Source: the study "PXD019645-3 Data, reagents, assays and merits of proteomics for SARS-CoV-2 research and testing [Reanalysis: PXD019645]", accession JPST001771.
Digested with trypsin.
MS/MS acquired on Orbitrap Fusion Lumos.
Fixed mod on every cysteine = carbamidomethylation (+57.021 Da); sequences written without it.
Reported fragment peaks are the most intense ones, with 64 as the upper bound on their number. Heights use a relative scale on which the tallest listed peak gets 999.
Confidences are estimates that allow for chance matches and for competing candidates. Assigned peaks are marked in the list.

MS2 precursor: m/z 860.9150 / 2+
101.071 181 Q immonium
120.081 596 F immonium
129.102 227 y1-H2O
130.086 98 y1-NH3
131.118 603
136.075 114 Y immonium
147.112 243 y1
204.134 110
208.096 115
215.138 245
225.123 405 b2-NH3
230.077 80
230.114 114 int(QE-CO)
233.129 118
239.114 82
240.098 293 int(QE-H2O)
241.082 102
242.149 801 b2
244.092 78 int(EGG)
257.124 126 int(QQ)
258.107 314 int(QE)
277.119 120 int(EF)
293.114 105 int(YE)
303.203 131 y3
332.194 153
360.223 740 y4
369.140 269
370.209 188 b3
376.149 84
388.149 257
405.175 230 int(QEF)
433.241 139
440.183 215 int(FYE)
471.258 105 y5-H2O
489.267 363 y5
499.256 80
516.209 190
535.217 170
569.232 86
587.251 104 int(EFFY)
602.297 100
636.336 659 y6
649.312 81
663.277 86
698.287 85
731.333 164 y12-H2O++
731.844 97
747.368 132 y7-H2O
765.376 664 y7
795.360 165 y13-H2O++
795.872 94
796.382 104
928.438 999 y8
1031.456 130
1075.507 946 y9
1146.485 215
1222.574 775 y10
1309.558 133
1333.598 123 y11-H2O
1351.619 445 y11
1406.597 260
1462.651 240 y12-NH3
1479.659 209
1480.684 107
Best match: LQQEFFYEFEGGVK [near certain, 99%]
Chemical formula: C82H113N17O24
Precursor mass error: +0.6 ppm
Matched intensity: 71%
Stretches of unproven order: L1-Q2, G12-V13